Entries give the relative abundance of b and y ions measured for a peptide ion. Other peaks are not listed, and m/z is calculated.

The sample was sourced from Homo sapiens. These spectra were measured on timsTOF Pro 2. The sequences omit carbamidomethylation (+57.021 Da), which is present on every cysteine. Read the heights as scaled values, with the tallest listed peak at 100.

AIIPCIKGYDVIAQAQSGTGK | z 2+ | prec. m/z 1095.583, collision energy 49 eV
648.331 48 y7
668.380 61 b6
776.390 12 y8
796.475 100 b7
847.427 39 y9
1016.560 59 b9

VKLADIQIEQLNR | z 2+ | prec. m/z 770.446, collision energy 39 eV
228.171 100 b2
289.162 41 y2
341.255 31 b3
412.292 25 b4
527.319 37 b5
530.305 58 y4
640.403 66 b6
659.347 34 y5
768.461 18 b7
772.431 22 y6
881.545 32 b8
900.490 32 y7
1010.588 22 b9
1013.574 39 y8
1128.601 28 y9
1138.647 21 b10
1199.638 17 y10
1312.722 65 y11

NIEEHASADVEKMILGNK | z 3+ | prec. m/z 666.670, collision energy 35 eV
318.177 40 y3
391.177 35 b7++
431.261 58 y4
466.765 89 y8++
516.299 81 y9++
598.265 42 b11++
609.332 76 y11++
623.278 46 b5
662.312 34 b12++
675.386 87 y6
688.366 58 y13++
694.315 69 b6
727.833 34 b13++
756.896 69 y14++
781.348 100 b7
803.481 55 y7
885.938 44 y16++
932.523 46 y8
967.412 47 b9
1066.480 46 b10
1146.619 40 y10
1195.523 66 b11

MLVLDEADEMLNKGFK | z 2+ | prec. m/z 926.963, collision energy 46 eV
245.132 24 b2
344.200 70 b3
351.203 58 y3
457.284 39 b4
479.298 53 y4
572.311 100 b5
593.341 57 y5
706.425 34 y6
837.465 13 y7
966.508 56 y8
1081.535 35 y9
1152.572 40 y10
1281.614 46 y11
1396.641 45 y12
1509.725 45 y13

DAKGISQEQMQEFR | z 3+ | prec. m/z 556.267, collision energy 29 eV
322.187 49 y2
372.188 58 b4
419.697 69 y6++
451.230 54 y3
485.272 63 b5
544.756 71 b10++
548.248 100 y8++
572.304 46 b6
579.289 74 y4
648.306 9 y10++
700.362 77 b7
710.329 60 y5
740.864 58 y12++
829.405 18 b8
838.388 78 y6
957.464 72 b9
967.430 76 y7
1088.504 41 b10

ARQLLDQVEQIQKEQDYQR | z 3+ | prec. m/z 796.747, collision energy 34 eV
466.241 52 y3
483.736 70 y7++
582.372 80 b5
591.317 100 b10++
697.399 20 b6
709.326 68 y5
825.458 28 b7
838.369 32 y6
924.526 62 b8
962.000 37 b16++
1053.569 48 b9
1094.522 54 y8
1107.561 56 b18++
1181.627 17 b10

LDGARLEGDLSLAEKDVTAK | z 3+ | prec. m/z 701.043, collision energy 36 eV
357.177 65 b4
431.237 100 y8++
464.230 38 b9++
487.779 49 y9++
531.295 99 y10++
533.293 75 y5
564.288 83 b11++
661.388 55 y6
720.870 64 b14++
790.430 44 y7
861.468 22 y8
927.453 41 b9
942.489 72 b18++
974.552 54 y9
1040.537 35 b10
1061.584 39 y10
1127.569 33 b11

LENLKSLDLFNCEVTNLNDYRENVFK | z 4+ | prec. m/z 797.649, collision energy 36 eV
243.134 34 b2
357.177 52 b3
457.253 47 b8++
507.293 35 y4
513.795 31 b9++
587.329 56 b10++
598.356 55 b5
644.351 100 b11++
706.352 44 y11++
756.876 62 y12++
788.887 56 b13++
798.472 17 b7
806.410 49 y13++
870.931 54 y14++
913.499 30 b8
950.947 73 y15++
955.500 46 y7
1007.968 45 y16++
1026.583 53 b9
1081.502 32 y17++
1173.651 23 b10
1184.569 45 y9
1287.694 40 b11
1297.654 43 y10
1576.768 5 b13

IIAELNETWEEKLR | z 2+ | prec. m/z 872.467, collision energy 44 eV
288.203 54 y2
298.213 66 b3
427.255 80 b4
540.339 33 b5
545.341 56 y4
654.382 58 b6
674.383 51 y5
783.425 49 b7
860.462 47 y6
884.472 21 b8
961.510 100 y7
1070.552 11 b9
1090.553 52 y8
1199.594 24 b10
1204.596 53 y9
1317.680 42 y10
1446.722 61 y11
1517.759 23 y12
1569.816 49 b13

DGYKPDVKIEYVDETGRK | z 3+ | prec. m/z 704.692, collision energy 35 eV
336.119 44 b3
573.295 63 b10++
590.326 24 y5
654.827 72 b11++
669.357 63 y11++
676.294 33 b6
705.353 100 y6
775.362 49 b7
804.421 6 y7
824.931 60 y14++
888.978 54 y15++
967.484 48 y8
1096.527 35 y9

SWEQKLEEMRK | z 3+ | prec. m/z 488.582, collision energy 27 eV
274.119 30 b2
434.254 14 y3
467.263 32 y7++
531.220 15 b4
531.292 50 y8++
563.297 25 y4
595.814 100 y9++
659.315 17 b5
688.853 32 y10++
692.340 26 y5
772.399 30 b6
805.424 36 y6
933.519 14 y7
1190.620 17 y9

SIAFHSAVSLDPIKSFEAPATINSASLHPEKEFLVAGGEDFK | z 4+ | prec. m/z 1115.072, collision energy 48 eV
294.181 100 y2
643.320 65 b6
723.331 73 y7
813.425 41 b8
822.399 55 y8
950.994 83 b18++
1013.541 61 b10
1128.568 50 b11
1279.150 63 y24++
1379.190 63 y26++